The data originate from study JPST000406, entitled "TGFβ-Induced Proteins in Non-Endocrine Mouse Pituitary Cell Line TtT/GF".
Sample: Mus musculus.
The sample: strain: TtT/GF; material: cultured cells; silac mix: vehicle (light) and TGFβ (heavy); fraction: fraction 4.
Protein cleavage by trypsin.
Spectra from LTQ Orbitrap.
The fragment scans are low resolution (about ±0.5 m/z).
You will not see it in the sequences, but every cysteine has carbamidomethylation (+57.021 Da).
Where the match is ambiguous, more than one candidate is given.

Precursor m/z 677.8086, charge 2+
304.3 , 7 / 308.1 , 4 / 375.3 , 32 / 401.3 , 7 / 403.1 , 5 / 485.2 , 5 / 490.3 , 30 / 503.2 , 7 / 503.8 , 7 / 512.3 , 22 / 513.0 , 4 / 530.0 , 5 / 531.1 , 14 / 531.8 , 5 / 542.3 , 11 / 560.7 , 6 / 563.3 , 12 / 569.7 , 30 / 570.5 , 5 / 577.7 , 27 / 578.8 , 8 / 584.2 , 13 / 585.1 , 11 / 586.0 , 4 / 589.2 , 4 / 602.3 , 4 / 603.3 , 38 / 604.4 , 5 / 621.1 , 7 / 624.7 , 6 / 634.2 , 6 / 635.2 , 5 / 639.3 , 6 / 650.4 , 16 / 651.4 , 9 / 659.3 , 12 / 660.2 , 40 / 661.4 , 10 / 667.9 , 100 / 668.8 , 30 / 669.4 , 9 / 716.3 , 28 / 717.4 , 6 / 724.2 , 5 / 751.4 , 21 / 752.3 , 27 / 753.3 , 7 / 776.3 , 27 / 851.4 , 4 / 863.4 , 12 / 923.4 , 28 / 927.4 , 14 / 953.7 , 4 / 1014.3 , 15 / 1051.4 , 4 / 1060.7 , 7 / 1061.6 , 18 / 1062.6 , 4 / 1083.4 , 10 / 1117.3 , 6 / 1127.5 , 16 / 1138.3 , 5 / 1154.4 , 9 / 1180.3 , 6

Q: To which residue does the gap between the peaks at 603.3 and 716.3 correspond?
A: The gap comes to 113.0. The residue that fits is leucine or isoleucine (L/I), residue mass 113.1.

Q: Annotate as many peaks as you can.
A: 304.3 [a_3], 375.3 [y_3], 490.3 [y_4], 512.3 [y_8^2+], 569.7 [y_9^2+], 603.3 [y_5], 604.4 [y_5 isotope], 639.3 [b_5], 716.3 [y_6], 717.4 [y_6 isotope], 752.3 [b_6], 753.3 [b_6 isotope], 863.4 [y_7], 1117.3 [b_9]

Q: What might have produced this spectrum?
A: SEDCFILDHGR(+6)
Est. probability: 0.99